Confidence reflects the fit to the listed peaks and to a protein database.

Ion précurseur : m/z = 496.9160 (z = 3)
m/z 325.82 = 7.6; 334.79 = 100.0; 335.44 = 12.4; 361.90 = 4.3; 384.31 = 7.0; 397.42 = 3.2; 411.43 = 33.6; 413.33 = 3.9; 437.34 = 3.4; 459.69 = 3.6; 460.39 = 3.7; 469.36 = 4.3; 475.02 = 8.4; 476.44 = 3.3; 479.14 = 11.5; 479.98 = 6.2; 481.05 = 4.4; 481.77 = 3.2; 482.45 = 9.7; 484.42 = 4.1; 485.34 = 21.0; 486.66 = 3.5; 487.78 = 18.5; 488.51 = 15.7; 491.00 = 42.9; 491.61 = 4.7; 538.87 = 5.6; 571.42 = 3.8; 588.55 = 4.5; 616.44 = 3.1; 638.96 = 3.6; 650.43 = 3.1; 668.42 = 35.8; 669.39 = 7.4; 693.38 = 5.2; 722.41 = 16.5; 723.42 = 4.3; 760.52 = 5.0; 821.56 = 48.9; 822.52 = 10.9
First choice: KYSDVEVPASVTGH (strong)
PTMs: none
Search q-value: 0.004
Taxon: Mus musculus
Precursor neutral mass: 1487.726 Da
Stretches of unproven order: K1-E6, A9-S10, G13-H14
Labelled peaks: y7^2 (334.79), b7 (821.56), parent-H2O^3 (491.00), y7 (668.42), b7^2 (411.43), b6 (722.41), b7 13C (822.52), y5-H2O (482.45), y7 13C (669.39), y8^2 (384.31), b10^2 (538.87), b11^2 (588.55), b6 13C (723.42), y4 (413.33), y6 (571.42), b12^2 (638.96)

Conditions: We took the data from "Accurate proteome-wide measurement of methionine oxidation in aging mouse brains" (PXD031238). The sample was sourced from Mus musculus. The protein sample was treated with trypsin for digestion. Spectra from Orbitrap Fusion Lumos, fragmentation method CID. Fragment masses are of low resolution, good to about 0.5 m/z.